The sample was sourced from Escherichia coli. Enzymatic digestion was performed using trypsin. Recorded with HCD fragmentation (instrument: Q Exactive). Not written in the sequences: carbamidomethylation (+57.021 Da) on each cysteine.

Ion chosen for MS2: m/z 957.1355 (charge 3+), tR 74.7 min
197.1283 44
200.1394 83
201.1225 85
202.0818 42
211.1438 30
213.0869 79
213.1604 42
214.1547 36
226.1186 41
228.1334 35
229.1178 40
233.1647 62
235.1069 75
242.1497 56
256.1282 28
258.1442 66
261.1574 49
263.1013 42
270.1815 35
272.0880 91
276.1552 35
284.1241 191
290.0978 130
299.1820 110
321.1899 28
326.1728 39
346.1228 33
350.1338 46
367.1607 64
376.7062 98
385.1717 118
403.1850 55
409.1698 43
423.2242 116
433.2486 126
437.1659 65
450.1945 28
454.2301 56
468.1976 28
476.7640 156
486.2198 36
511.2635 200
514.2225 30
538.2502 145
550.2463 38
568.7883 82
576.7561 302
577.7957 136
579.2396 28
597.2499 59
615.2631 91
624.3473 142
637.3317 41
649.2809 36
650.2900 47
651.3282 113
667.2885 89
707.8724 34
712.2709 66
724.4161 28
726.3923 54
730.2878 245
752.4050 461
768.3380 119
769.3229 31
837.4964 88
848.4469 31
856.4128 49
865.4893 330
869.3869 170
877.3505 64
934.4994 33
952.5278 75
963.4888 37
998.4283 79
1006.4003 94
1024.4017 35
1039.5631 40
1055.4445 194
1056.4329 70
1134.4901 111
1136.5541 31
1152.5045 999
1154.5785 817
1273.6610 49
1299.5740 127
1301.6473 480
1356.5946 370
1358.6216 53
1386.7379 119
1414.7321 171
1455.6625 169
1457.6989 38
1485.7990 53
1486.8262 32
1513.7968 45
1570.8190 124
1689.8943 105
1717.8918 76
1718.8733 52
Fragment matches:
| m/z | ion |
|---|---|
| 201.1225 | internal IS |
| 213.0869 | internal PD |
| 213.1604 | internal IV |
| 214.1547 | internal IQ-28 |
| 229.1178 | internal DI |
| 233.1647 | internal FI-28 |
| 235.1069 | internal DF-28 |
| 242.1497 | internal IQ |
| 258.1442 | y2-18 |
| 261.1574 | internal FI |
| 263.1013 | internal DF |
| 270.1815 | internal IVG |
| 272.0880 | internal SSD-18 |
| 276.1552 | y2 |
| 284.1241 | internal PGE |
| 290.0978 | internal SSD |
| 299.1820 | b3 |
| 326.1728 | internal PDI |
| 346.1228 | internal TED |
| 350.1338 | internal SDF |
| 376.7062 | b7^2 |
| 385.1717 | internal PGET |
| 403.1850 | internal ISSD |
| 423.2242 | y3 |
| 433.2486 | b8^2 |
| 437.1659 | internal SSDF |
| 454.2301 | internal PDIQ |
| 476.7640 | b9^2 |
| 486.2198 | internal PGETT |
| 511.2635 | b5 |
| 538.2502 | y4 |
| 568.7883 | b11-18^2 |
| 576.7561 | y10^2 |
| 577.7957 | b11^2 |
| 615.2631 | internal PGETTE |
| 624.3473 | b6 |
| 649.2809 | y5-18 |
| 650.2900 | y11^2 |
| 651.3282 | b12^2 |
| 667.2885 | y5 |
| 707.8724 | b13^2 |
| 752.4050 | b7 |
| 768.3380 | y6 |
| 837.4964 | a8 |
| 865.4893 | b8 |
| 869.3869 | y7 |
| 952.5278 | b9 |
| 998.4283 | y8 |
| 1055.4445 | y9 |
| 1134.4901 | y10-18 |
| 1152.5045 | y10 |
| 1154.5785 | b11 |
| 1273.6610 | a12 |
| 1299.5740 | y11 |
| 1301.6473 | b12 |
| 1356.5946 | y12 |
| 1386.7379 | a13 |
| 1414.7321 | b13 |
| 1455.6625 | y13 |
| 1485.7990 | a14 |
| 1513.7968 | b14 |
| 1570.8190 | b15 |
| 1689.8943 | a16 |
| 1717.8918 | b16 |
Peptide call: AARPDIQISSDFIVGFPGETTEDFEK
Estimated confidence: very strong, 99%
Error: +1.0 ppm | Matched intensity: 83% | Cleavages seen: 20 of 25 | Source protein: tRNA-2-methylthio-N(6)-dimethylallyladenosine synthase (miaB, P0AEI3) | Precursor neutral mass: 2868.385 Da | Order taken from the database: A1-R3, P4-D5, S10-D11, E25-K26